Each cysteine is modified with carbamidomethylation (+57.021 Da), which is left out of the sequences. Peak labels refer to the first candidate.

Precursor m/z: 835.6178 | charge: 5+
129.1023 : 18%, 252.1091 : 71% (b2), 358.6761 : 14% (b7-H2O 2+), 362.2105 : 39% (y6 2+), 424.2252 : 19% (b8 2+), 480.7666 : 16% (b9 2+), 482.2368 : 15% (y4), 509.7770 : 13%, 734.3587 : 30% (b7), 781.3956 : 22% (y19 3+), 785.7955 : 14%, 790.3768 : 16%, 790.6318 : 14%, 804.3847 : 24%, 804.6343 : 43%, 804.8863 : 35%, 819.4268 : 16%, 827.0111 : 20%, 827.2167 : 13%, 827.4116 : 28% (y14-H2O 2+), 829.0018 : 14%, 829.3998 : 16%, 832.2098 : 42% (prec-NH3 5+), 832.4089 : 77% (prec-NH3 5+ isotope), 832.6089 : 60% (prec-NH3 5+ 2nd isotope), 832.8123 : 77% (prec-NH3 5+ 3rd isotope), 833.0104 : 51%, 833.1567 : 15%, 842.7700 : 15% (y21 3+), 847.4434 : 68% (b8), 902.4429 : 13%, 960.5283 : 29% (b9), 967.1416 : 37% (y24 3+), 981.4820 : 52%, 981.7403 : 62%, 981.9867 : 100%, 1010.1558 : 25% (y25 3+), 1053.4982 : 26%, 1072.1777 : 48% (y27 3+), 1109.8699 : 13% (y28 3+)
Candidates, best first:
  NHPQVSALLGEEDEEALHYLTRVEVTEFEDIKSGYR | probable
Modifications: none
Chemical formula: C183H281N49O63
Monoisotopic mass: 4173.0291 Da
Explained intensity: 56%
Backbone bonds with an ion: 10 of 35
Protein: Protein SET (SET, Q01105)
Residues: 101-136
Protein's organism: Homo sapiens

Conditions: The sample originates from Homo sapiens. Sample conditions: clinical group: histologically normal; time: fetal; material: ovary; extract: basic reversed-phase peptide fractionation; method: basic reversed-phase fractionation, LTQ Orbitrap Velos; fraction: 25. Fragmented using HCD.